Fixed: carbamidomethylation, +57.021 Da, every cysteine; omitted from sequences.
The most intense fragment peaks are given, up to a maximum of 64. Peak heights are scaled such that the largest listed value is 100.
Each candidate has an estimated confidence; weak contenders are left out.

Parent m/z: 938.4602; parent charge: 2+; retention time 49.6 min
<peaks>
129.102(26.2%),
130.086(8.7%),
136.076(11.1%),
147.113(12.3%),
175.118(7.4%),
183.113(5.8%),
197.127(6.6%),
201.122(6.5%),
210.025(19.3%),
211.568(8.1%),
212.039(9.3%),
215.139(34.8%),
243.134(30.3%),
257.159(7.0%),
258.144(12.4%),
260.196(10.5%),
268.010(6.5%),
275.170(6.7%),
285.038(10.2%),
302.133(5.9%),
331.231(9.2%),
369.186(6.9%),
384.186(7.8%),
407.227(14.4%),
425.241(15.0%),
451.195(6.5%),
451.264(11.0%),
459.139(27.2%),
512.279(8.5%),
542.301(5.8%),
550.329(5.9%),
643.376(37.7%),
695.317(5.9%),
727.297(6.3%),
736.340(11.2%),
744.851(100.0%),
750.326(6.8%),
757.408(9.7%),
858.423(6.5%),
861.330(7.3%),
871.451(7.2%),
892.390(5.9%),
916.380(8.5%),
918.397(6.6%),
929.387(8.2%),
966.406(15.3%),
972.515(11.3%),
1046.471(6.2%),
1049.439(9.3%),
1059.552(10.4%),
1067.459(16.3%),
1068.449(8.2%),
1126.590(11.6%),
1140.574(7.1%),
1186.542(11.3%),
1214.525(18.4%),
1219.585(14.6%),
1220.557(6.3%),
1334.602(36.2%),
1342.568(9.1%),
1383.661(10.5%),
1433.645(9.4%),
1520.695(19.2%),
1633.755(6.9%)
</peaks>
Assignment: EILSVDCSTNNPSQAKL
Reliability: secure
Formula: C77H130N22O30S
Precursor mass error: +0.8 ppm
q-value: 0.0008
Protein match: Clusterin (CLU, P10909)
Termini: one end was not made by the enzyme
Annotation: a2 at 215.14; b2 at 243.13; y2 at 260.20; internal SVD at 302.13; y3 at 331.23; internal PSQA at 384.19; b4-H2O at 425.24; internal PSQAK at 512.28; y6 at 643.38; y7 at 757.41; y8 at 871.45; y9 at 972.52; y10 at 1059.55; y11 at 1219.59; y12 at 1334.60; y13 at 1433.65; y14 at 1520.70; y15 at 1633.76

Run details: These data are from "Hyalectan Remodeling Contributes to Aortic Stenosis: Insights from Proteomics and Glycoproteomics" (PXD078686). The sample was prepared from Homo sapiens. Recorded for this sample: material: aortic valve leaflet; extract: 4 M guanidine hydrochloride extract (core matrisome), deglycosylated. Proteins were subjected to digestion with trypsin. Instrument = Q Exactive HF; fragmentation = HCD.